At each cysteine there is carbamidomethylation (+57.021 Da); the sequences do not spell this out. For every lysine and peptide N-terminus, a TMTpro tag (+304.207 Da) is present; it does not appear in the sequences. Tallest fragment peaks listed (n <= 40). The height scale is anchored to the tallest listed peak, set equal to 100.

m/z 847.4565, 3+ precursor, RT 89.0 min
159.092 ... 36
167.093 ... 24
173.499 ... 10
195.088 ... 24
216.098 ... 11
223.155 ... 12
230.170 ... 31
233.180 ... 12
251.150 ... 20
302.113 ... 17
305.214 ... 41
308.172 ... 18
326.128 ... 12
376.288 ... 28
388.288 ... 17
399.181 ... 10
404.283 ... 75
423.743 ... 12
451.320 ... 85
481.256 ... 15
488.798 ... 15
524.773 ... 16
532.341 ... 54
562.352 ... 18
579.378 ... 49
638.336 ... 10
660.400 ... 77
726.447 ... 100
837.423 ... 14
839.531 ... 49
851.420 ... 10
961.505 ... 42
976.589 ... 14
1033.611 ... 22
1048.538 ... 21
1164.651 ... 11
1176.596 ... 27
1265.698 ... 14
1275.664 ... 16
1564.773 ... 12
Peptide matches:
  VQQWDSQVTMGHLFQK (99%)
Molecular formula: C102[13C]14H180N26[15N]4O31S | Precursor error: -1.0 ppm | Intensity explained: 87% | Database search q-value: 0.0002 | Neutral mass: 2539.348 Da
Ion assignments: immonium W (159.092) | internal-GH-CO (167.093) | internal-GH (195.088) | internal-SQ (216.098) | internal-HL-CO (223.155) | internal-HL (251.150) | internal-WD (302.113) | intact tag (305.214) | internal-GHL (308.172) | internal-MGH (326.128) | a1 (376.288) | b1 (404.283) | y1 (451.320) | y5++ (488.798) | b2 (532.341) | y2-NH3 (562.352) | y2 (579.378) | b3 (660.400) | y3 (726.447) | y4 (839.531) | b12++ (851.420) | b5 (961.505) | y5 (976.589) | y6 (1033.611) | b6 (1048.538) | y7 (1164.651) | b7 (1176.596) | y8 (1265.698) | b8 (1275.664) | b11 (1564.773)

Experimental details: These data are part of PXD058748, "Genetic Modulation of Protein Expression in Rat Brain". The sample originates from Rattus norvegicus. Peptides were generated by digestion with trypsin. Acquired on Orbitrap Fusion with HCD.